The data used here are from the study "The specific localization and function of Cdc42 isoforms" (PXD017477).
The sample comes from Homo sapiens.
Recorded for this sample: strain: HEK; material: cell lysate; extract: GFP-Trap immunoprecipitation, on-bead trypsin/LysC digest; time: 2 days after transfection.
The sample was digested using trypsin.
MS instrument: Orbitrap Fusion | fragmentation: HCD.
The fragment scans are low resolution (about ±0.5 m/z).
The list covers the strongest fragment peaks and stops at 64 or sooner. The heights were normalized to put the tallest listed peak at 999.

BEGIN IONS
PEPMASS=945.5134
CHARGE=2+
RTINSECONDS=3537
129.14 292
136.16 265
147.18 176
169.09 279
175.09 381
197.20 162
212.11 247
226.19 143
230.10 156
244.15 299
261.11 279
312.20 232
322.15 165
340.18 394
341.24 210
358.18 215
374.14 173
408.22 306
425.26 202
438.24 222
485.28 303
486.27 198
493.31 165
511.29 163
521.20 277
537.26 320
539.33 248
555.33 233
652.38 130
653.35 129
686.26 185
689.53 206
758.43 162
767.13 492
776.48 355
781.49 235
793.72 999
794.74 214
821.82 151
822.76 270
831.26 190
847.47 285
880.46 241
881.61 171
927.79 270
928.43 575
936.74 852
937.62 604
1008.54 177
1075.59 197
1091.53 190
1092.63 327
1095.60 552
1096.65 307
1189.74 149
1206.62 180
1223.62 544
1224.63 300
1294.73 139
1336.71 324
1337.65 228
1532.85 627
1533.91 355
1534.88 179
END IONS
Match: QTQPVLQSQVENLLHR [99%]
Modifications: none
Theoretical neutral mass: 1889.0119 Da
Matched intensity: 48%
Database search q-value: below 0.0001
From protein: Germinal-center associated nuclear protein (MCM3AP, O60318)
Species: Homo sapiens
Observed mass: 1889.012 Da
Residues whose order the peaks leave open: Q1-T2, P4-V5, N12-L13
Identified fragments: y1 at 175.09, y2 at 312.20, y3 at 425.26, y5 at 652.38, y6 at 781.49, y7 at 880.46, y8 at 1008.54, y9 at 1095.60, y10 at 1223.62, y11 at 1336.71, y13 at 1532.85, y13(2+) at 767.13, b2 at 230.10, b3 at 358.18, y3-17 at 408.22, y4-17 at 521.20, y10-17 at 1206.62, b2-18 at 212.11, b3-18 at 340.18, b4-17 at 438.24, b5-17 at 537.26, b10-18 at 1091.53, precursor-18(2+) at 936.74, y9 iso1 at 1096.65, y10 iso1 at 1224.63, y11 iso1 at 1337.65, y13 iso1 at 1533.91